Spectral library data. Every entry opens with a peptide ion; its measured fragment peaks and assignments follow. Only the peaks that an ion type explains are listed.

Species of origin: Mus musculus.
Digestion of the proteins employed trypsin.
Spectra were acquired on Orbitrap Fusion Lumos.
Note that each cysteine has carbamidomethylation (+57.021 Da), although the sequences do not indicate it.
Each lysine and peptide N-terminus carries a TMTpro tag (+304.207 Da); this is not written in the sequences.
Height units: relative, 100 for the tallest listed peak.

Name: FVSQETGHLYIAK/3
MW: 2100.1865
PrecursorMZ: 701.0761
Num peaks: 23
101.0717 6 immonium Q
102.0557 5 immonium E
110.0718 100 immonium H
120.0815 13 immonium F
136.0765 6 immonium Y
223.1582 5 int HL-CO
251.1522 3 int HL
305.2158 15 whole tag
424.2833 5 a1
451.3223 59 y1
452.2884 10 b1
522.3604 24 y2
551.3564 17 b2
595.8096 17 b8++
635.4456 11 y3
638.3801 11 b3
766.4409 8 b4
798.5128 19 y4
895.4966 13 b5
996.5479 8 b6
1035.5417 8 b7-H2O
1036.5200 4 b7-NH3
1053.5603 23 b7
Match probability: 0.99

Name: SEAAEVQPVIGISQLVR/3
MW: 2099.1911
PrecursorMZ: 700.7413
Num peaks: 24
101.0715 21 immonium Q
102.0554 17 immonium E
169.1346 31 int PV-CO
175.1204 19 y1
197.1289 23 int PV
201.0883 11 int EA
201.1239 8 int IS
228.1359 11 int VQ
305.2166 15 whole tag
310.2123 21 int PVI
392.2500 10 b1
497.3231 7 y4-H2O
521.2859 16 b2
592.3271 52 b3
602.3753 8 y5
635.3708 10 a4
663.3646 56 b4
772.4688 40 y7
792.4082 100 b5
885.5630 37 y8
891.4795 23 b6
984.6297 13 y9
1063.6600 9 y10-H2O
1081.6836 62 y10
Match probability: 0.99

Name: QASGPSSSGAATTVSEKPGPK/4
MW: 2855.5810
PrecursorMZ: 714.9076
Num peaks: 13
305.2154 23 whole tag
433.2759 22 b1
451.3249 21 y1
504.3133 22 b2
548.3757 24 y2
567.8837 25 y5++
591.3480 32 b3
605.3978 28 y3
648.3702 62 b4
649.3845 43 int SEK
675.9162 37 y7++
702.4478 100 y4
832.4528 15 b6
Match probability: 0.99

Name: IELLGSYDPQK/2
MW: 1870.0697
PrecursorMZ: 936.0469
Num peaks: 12
101.0712 39 immonium Q
305.2156 44 whole tag
390.3051 21 a1
418.3009 29 b1
451.3205 42 y1
547.3472 50 b2
606.3436 100 y8++
660.4266 36 b3
676.4349 95 y3
773.5114 20 b4
830.5433 15 b5
1195.6582 28 b8
Match probability: 0.99

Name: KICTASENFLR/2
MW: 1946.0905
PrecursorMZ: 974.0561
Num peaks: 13
175.1197 100 y1
305.2164 63 whole tag
435.2741 15 y3
532.2917 25 y4-NH3
549.3155 65 y4
709.5253 20 a1
737.5192 76 b1
756.9229 17 b8++
765.3929 15 y6
836.4223 14 y7
937.4869 12 y8
965.5500 19 precursor-NH3++
1097.5111 15 y9
Match probability: 0.99